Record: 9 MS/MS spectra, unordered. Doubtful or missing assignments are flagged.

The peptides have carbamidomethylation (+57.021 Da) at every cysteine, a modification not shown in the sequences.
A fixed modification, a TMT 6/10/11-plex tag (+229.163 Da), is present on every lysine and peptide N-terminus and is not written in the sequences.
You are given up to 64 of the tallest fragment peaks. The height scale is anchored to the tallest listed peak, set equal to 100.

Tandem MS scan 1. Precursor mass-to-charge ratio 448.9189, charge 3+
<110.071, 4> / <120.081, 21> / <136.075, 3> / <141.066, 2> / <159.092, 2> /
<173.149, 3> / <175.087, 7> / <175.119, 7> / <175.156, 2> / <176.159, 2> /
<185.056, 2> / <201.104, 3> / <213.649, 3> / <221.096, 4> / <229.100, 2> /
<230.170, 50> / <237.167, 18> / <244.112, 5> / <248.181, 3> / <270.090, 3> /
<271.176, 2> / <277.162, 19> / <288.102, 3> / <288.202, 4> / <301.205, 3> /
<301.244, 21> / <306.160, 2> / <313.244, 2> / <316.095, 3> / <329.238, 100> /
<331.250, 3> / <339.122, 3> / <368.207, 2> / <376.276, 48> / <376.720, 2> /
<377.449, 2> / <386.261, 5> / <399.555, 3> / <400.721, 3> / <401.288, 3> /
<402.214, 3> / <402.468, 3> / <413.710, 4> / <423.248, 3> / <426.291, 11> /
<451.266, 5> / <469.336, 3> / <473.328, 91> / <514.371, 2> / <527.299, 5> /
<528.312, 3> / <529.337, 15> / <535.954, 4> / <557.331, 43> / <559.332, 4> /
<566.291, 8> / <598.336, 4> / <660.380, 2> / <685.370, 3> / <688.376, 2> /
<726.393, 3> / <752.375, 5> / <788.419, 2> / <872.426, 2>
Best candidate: VPMMSD(-h2o)PK (prob. 45%) / VPMMS(-h2o)DPK (prob. 45%)
Measured neutral mass: 1343.735 Da
Fragment matches (best match): {"y(1)": 376.276, "y(2)": 473.328, "y(2)++": 237.167, "y(5)": 788.419, "b(1)": 329.238, "b(2)": 426.291, "b(3)": 557.331, "b(4)": 688.376, "b(6)": 872.426, "y(3)-NH3++": 277.162, "a(1)": 301.244, "a(3)": 529.337, "a(4)": 660.380, "internal SD(-h2o)": 185.056, "internal PM-CO": 201.104, "internal PM": 229.100, "internal MSD(-h2o)": 316.095, "tag ion": 230.170}

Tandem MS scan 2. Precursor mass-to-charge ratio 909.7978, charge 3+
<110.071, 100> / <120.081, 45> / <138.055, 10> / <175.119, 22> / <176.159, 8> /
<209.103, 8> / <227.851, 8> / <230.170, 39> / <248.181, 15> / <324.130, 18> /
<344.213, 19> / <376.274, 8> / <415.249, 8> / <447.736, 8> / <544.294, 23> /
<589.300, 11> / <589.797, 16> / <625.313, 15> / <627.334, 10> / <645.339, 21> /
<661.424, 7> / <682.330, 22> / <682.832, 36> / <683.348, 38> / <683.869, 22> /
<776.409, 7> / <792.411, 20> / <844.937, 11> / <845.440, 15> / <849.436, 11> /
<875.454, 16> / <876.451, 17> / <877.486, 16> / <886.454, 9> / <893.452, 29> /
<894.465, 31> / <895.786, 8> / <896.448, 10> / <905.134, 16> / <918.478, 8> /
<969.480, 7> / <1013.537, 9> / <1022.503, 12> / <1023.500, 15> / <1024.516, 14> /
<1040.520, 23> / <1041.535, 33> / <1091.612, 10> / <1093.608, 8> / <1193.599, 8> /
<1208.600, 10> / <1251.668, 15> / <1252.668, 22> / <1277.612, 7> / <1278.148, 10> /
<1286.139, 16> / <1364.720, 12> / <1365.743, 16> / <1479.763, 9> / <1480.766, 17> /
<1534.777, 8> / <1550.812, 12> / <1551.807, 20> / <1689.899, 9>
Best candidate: NAETFTFHADICTLSEKER (prob. 99%)
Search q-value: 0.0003 | Measured neutral mass: 2726.372 Da | Specificity: one end was not made by the enzyme | Stretches of unproven order: T13-L14, K17-E18
Fragment matches: {"y(1)": 175.119, "y(3)": 661.424, "y(5)": 877.486, "y(7)": 1091.612, "y(8)": 1251.668, "y(9)": 1364.720, "y(10)": 1479.763, "y(11)": 1550.812, "b(1)": 344.213, "b(2)": 415.249, "b(3)": 544.294, "b(4)": 645.339, "b(5)": 792.411, "b(6)": 893.452, "b(7)": 1040.520, "b(8)++": 589.300, "b(10)++": 682.330, "b(15)++": 969.480, "b(4)-H2O": 627.334, "b(6)-H2O": 875.454, "b(7)-H2O": 1022.503, "b(7)-NH3": 1023.500, "internal HA": 209.103, "internal HAD": 324.130, "imm(H)": 110.071, "imm(F)": 120.081, "tag ion": 230.170, "b(8)++ isotope": 589.797, "b(6)-H2O isotope": 876.451, "y(8) isotope": 1252.668, "y(10) isotope": 1480.766, "y(11) isotope": 1551.807}

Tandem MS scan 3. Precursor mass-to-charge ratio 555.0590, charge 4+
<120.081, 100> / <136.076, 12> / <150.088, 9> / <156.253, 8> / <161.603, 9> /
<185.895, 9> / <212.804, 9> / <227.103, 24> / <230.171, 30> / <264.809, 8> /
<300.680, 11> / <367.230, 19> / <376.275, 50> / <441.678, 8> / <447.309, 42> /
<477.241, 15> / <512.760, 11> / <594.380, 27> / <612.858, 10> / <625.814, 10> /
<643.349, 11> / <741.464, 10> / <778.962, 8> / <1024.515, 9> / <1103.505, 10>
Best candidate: HP(ox)YFYAPELLFFAK (prob. 70%)
Measured neutral mass: 2216.207 Da
Fragment matches: {"y(1)": 376.275, "y(2)": 447.309, "y(3)": 594.380, "y(4)": 741.464, "b(1)": 367.230, "b(3)": 643.349, "b(5)++": 477.241, "b(6)": 1024.515, "b(6)++": 512.760, "b(8)++": 625.814, "internal PE": 227.103, "imm(F)": 120.081, "imm(Y)": 136.076, "tag ion": 230.171}

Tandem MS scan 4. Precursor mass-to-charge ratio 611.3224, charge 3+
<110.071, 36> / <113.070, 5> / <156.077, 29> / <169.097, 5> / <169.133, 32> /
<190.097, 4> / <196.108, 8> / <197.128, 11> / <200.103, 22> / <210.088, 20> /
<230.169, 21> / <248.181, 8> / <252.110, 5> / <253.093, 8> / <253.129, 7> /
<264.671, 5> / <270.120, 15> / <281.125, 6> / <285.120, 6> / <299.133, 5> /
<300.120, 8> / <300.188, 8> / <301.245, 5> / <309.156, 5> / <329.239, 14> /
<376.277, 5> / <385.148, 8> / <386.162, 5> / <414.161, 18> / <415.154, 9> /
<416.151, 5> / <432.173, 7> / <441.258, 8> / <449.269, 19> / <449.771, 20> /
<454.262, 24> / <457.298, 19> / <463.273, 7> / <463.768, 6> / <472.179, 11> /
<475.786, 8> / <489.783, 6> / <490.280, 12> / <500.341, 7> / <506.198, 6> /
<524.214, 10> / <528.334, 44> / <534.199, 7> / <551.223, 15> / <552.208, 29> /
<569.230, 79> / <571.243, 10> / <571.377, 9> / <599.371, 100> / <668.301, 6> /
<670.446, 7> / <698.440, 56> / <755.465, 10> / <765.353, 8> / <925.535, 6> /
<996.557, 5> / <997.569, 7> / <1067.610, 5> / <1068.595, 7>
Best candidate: VQAAVGT(-h2o)SAAPVPSDNH (prob. 50%) / VQAAVGTS(-h2o)AAPVPSDNH (prob. 35%)
Measured neutral mass: 1830.945 Da
Fragment matches (best match): {"y(1)": 156.077, "y(2)": 270.120, "y(3)": 385.148, "y(4)": 472.179, "y(5)": 569.230, "y(5)++": 285.120, "y(6)": 668.301, "y(7)": 765.353, "b(1)": 329.239, "b(2)": 457.298, "b(3)": 528.334, "b(4)": 599.371, "b(5)": 698.440, "b(6)": 755.465, "b(8)": 925.535, "b(9)": 996.557, "b(10)": 1067.610, "y(2)-H2O": 252.110, "y(2)-NH3": 253.093, "y(5)-H2O": 551.223, "y(5)-NH3": 552.208, "a(1)": 301.245, "a(3)": 500.341, "a(4)": 571.377, "a(5)": 670.446, "internal AP": 169.097, "internal PV-CO": 169.133, "internal PV": 197.128, "internal QA": 200.103, "internal GT(-h2o)SA": 299.133, "internal PSD": 300.120, "internal PSDN": 414.161, "imm(H)": 110.071, "tag ion": 230.169}

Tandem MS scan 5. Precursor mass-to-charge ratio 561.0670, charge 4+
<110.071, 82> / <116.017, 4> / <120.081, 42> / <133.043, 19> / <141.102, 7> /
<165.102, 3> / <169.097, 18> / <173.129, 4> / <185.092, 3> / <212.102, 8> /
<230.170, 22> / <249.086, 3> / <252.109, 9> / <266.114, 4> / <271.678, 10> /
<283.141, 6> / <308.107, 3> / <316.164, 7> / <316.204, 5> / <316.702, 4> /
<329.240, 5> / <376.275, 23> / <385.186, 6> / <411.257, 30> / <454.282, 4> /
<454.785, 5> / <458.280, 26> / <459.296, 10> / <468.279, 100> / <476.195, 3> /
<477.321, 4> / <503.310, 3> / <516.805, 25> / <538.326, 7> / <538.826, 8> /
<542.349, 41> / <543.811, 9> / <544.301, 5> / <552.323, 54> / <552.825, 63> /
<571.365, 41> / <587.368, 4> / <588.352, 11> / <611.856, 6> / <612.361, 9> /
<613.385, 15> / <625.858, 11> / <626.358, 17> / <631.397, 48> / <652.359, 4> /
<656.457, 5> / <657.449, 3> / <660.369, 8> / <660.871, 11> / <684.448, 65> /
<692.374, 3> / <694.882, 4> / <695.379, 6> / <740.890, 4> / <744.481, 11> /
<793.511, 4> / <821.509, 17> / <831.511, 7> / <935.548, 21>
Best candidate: VELLHNPAFCSLAT(-h2o)TK (prob. 75%) / VELLHNPAFCSLATT(-h2o)K (prob. 10%)
Measured neutral mass: 2240.239 Da
Fragment matches (best match): {"y(1)": 376.275, "y(2)": 477.321, "y(4)": 631.397, "y(4)++": 316.204, "y(5)": 744.481, "y(6)": 831.511, "b(1)": 329.240, "b(2)": 458.280, "b(3)": 571.365, "b(4)": 684.448, "b(5)": 821.509, "b(5)++": 411.257, "b(6)": 935.548, "b(6)++": 468.279, "b(7)++": 516.805, "b(8)++": 552.323, "b(9)++": 625.858, "y(3)-H2O": 542.349, "y(3)-H2O++": 271.678, "y(4)-H2O": 613.385, "b(8)-NH3++": 543.811, "a(4)": 656.457, "a(5)": 793.511, "internal PA-CO": 141.102, "internal PA": 169.097, "internal T(-h2o)T": 185.092, "internal NP": 212.102, "internal HN": 252.109, "internal NPA": 283.141, "internal FC": 308.107, "internal PAF": 316.164, "internal PAFC": 476.195, "imm(H)": 110.071, "imm(F)": 120.081, "imm(C(cam))": 133.043, "tag ion": 230.170, "b(8)++ isotope": 552.825, "b(9)++ isotope": 626.358}

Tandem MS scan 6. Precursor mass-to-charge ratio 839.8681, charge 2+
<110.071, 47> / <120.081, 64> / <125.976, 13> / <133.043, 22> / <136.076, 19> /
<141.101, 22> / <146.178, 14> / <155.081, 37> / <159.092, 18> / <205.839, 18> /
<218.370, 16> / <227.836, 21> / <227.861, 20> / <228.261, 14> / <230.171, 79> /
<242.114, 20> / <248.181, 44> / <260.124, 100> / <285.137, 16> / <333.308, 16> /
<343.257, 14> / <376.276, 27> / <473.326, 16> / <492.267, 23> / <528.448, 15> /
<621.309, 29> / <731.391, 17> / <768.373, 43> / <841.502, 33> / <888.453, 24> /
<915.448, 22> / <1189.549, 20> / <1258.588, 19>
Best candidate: FDEFFSEGCAPGS (prob. 75%)
Measured neutral mass: 1677.722 Da
Fragment matches: {"y(3)": 260.124, "b(2)": 492.267, "b(3)": 621.309, "b(4)": 768.373, "b(5)": 915.448, "y(3)-H2O": 242.114, "imm(F)": 120.081, "imm(C(cam))": 133.043, "tag ion": 230.171}

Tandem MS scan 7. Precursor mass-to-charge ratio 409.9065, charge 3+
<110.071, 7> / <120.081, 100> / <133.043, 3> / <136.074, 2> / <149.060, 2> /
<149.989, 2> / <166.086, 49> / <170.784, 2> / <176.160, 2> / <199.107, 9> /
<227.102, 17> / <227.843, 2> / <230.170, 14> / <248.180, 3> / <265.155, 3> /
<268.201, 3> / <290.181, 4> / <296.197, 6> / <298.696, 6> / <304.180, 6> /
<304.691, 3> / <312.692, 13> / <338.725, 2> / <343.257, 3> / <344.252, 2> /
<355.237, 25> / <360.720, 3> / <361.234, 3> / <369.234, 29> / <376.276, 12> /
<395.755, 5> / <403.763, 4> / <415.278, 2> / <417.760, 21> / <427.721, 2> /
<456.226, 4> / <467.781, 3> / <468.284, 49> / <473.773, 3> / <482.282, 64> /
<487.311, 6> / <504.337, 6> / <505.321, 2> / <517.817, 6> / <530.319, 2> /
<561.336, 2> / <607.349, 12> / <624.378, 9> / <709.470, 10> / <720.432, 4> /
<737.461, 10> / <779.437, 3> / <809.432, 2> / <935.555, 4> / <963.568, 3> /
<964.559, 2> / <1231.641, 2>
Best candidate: RTHLPEVF (prob. 99%)
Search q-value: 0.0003 | Measured neutral mass: 1226.698 Da | Specificity: one end was not made by the enzyme | Stretches of unproven order: R1-H3
Fragment matches: {"y(1)": 166.086, "y(2)": 265.155, "b(3)": 624.378, "b(3)++": 312.692, "b(4)": 737.461, "b(4)++": 369.234, "b(5)++": 417.760, "b(6)++": 482.282, "b(3)-NH3": 607.349, "b(3)-NH3++": 304.180, "b(4)-NH3": 720.432, "b(4)-NH3++": 360.720, "b(6)-NH3++": 473.773, "a(4)": 709.470, "internal PE-CO": 199.107, "internal PE": 227.102, "imm(H)": 110.071, "imm(F)": 120.081, "tag ion": 230.170}

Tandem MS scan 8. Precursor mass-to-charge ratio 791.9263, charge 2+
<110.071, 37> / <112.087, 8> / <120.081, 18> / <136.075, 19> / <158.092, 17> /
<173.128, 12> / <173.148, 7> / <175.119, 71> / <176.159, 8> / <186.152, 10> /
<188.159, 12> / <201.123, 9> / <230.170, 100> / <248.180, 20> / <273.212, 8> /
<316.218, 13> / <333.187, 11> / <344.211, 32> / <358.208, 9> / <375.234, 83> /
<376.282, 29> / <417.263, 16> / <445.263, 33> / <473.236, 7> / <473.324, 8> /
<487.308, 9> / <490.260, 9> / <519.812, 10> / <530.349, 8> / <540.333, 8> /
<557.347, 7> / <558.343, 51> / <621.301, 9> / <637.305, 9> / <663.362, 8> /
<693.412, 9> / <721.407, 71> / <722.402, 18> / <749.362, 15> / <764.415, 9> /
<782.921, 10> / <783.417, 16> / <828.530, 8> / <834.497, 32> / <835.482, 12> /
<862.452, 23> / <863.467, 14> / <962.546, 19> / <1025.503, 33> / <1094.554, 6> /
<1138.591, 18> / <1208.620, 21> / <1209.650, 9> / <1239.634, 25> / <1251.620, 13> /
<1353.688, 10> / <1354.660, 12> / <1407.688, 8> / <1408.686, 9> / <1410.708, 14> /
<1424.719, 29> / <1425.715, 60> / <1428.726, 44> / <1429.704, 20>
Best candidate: NTLYLQMN(deam)SLR (prob. 99%)
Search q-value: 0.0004 | Measured neutral mass: 1581.838 Da | Stretches of unproven order: S9-L10
Fragment matches: {"y(1)": 175.119, "y(3)": 375.234, "y(4)": 490.260, "y(5)": 621.301, "y(6)": 749.362, "y(7)": 862.452, "y(8)": 1025.503, "y(9)": 1138.591, "y(10)": 1239.634, "b(1)": 344.211, "b(2)": 445.263, "b(3)": 558.343, "b(4)": 721.407, "b(5)": 834.497, "b(6)": 962.546, "b(8)": 1208.620, "y(1)-NH3": 158.092, "y(3)-NH3": 358.208, "y(4)-NH3": 473.236, "b(3)-H2O": 540.333, "a(1)": 316.218, "a(2)": 417.263, "a(3)": 530.349, "a(4)": 693.412, "precursor-H2O++": 782.921, "precursor-NH3++": 783.417, "internal SL-CO": 173.128, "internal SL": 201.123, "imm(R-NH3)": 112.087, "imm(Y)": 136.075, "tag ion": 230.170}

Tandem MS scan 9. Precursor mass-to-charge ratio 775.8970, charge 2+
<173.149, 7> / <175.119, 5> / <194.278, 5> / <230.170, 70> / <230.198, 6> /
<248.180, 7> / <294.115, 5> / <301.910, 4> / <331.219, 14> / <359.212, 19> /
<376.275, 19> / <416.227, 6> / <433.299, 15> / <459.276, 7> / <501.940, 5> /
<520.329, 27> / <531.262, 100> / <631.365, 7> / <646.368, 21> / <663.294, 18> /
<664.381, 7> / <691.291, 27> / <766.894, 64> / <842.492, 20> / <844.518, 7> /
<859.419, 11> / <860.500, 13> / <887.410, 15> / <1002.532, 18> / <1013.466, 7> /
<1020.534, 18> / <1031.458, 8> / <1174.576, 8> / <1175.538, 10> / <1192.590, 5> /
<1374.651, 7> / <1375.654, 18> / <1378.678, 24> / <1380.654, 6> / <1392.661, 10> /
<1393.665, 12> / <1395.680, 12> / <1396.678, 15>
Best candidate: unidentified
Measured neutral mass: 1549.779 Da

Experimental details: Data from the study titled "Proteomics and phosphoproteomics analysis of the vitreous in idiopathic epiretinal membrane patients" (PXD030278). Sample source (organism): Homo sapiens. Recorded for this sample: material: vitreous humor. Digested with trypsin. Spectra from Orbitrap Exploris 480, fragmentation method HCD.